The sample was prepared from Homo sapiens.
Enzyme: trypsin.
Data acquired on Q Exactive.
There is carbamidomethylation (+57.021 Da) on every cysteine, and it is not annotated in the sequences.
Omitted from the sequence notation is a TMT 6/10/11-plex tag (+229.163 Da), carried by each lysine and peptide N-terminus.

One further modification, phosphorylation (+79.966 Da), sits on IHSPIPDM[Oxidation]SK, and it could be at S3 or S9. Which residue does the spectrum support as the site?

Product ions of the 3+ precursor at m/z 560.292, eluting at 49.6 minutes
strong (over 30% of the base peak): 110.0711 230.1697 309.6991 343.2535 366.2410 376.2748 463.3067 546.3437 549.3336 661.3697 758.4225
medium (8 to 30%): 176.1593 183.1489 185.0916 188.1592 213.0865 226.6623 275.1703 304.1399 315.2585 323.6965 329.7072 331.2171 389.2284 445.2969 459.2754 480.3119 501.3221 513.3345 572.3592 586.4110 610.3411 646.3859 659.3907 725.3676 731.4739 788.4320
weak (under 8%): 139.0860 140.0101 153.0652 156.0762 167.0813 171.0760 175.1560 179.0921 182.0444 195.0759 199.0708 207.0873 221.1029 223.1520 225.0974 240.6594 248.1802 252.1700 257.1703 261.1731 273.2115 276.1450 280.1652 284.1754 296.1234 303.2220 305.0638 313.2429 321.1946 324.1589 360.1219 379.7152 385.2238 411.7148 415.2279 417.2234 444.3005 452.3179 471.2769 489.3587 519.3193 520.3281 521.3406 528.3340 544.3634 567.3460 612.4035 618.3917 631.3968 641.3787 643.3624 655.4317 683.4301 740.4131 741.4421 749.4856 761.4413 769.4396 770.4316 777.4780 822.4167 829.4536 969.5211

The modification is placed on S3, which gives IHS[Phospho]PIPDM[Oxidation]SK. y2 at 463.3067, y3 at 610.3411 and y4 at 725.3676: consistent with S3, not with S9.

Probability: 99%
Identified fragments: 376.2748 is y1 +K; 463.3067 is y2 +S; 610.3411 is y3 +M[Oxidation]; 725.3676 is y4 +D; 822.4167 is y5 +P; 411.7148 is y5++; 343.2535 is b1 +I; 480.3119 is b2 +H; 240.6594 is b2++; 324.1589 is b3++ +S[Phospho]; 445.2969 is y2-H2O; 223.1520 is y2-H2O++; 546.3437 is y3-CH4SO; 661.3697 is y4-CH4SO; 758.4225 is y5-CH4SO; 379.7152 is y5-CH4SO++; 549.3336 is b3-H3PO4; 275.1703 is b3-H3PO4++; 646.3859 is b4-H3PO4; 323.6965 is b4-H3PO4++; 315.2585 is a1; 452.3179 is a2; 360.1219 is int(PDM[Oxidation]); 110.0711 is imm H; 230.1697 is whole tag